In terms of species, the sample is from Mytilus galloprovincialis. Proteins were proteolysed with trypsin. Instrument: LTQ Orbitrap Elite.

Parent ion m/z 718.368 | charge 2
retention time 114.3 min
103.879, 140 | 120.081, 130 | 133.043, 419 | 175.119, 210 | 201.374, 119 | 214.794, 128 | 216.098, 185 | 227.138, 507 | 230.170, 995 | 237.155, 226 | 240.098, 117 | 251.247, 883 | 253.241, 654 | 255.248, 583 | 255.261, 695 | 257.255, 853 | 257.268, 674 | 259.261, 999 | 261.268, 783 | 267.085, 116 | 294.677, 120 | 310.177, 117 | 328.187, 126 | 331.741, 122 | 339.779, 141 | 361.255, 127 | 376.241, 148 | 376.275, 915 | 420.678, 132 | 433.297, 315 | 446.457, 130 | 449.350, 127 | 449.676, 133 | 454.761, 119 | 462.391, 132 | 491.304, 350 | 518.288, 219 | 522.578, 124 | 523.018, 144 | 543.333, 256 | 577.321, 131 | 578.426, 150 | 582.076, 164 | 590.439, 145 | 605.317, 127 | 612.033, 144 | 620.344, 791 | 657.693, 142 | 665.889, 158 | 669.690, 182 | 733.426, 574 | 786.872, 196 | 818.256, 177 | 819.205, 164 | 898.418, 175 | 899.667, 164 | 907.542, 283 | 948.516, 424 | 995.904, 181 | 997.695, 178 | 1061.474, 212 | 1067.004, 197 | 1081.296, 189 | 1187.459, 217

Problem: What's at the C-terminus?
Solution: It is lysine (K).

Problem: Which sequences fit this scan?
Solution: [Acetyl]-AITC[Carbamidomethyl]SQLEDK[TMT6plex]
Match confidence: confident

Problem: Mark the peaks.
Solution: 133.04 immonium C(cam), 227.14 b2, 230.17 whole tag, 310.18 b3-H2O, 328.19 b3, 376.28 y1, 491.30 y2, 620.34 y3, 733.43 y4, 948.52 y6

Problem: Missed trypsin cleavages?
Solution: Count: 0.